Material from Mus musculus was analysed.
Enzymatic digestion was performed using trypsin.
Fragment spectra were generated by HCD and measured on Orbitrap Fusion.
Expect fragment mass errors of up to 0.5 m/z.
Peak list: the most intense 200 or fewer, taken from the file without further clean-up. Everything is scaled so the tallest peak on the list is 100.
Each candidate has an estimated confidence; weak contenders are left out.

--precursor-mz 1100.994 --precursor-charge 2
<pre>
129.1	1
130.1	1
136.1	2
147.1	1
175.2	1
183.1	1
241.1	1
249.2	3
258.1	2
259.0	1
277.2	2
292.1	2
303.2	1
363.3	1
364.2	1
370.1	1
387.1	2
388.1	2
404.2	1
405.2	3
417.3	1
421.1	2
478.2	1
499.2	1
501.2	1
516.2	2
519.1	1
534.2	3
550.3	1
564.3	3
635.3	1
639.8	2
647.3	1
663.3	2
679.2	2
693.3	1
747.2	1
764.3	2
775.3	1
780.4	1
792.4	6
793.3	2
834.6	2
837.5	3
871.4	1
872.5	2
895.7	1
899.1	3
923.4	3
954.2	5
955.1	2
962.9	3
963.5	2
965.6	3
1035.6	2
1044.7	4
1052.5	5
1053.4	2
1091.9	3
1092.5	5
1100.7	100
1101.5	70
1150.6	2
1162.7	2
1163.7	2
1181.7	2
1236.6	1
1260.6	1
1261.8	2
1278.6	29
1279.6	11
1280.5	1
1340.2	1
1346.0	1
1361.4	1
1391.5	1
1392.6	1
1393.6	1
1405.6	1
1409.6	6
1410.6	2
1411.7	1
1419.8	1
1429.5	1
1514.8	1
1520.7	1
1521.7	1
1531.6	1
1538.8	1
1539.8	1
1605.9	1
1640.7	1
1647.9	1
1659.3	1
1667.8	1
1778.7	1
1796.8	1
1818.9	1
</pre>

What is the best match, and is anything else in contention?
- IYQEEEMPESGAGSEFNRK: high, 99%

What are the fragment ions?
129.1 y1-18, 136.1 Imm-Y, 249.2 a2, 277.2 b2, 303.2 y2, 387.1 b3-18, 405.2 b3, 417.3 y3, 516.2 b4-18, 534.2 b4, 564.3 y4, 635.3 a5, 639.8 y12^2+, 663.3 b5, 693.3 y5, 764.3 a6, 775.3 b6-17, 780.4 y6, 792.4 b6, 793.3 b6 isotope, 834.6 y15^2+, 837.5 y7, 899.1 y16^2+, 923.4 b7, 962.9 y17^2+, 965.6 y9, 1044.7 y18^2+, 1052.5 y10, 1053.4 y10 isotope, 1091.9 prec-18^2+, 1236.6 b10, 1260.6 y12-18, 1278.6 y12, 1279.6 y12 isotope, 1409.6 y13, 1410.6 y13 isotope, 1520.7 y14-18, 1538.8 y14, 1539.8 y14 isotope, 1778.7 y16-18

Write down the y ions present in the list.
y2, y3, y4, y5, y6, y7, y9, y10, y12, y13, y14, y15, y16, y17 and y18.

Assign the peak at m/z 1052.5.
m/z 1052.5, ion y10, the last 10 residues (SGAGSEFNRK), charge 1+.

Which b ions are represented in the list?
b2, b3, b4, b5, b6, b7 and b10.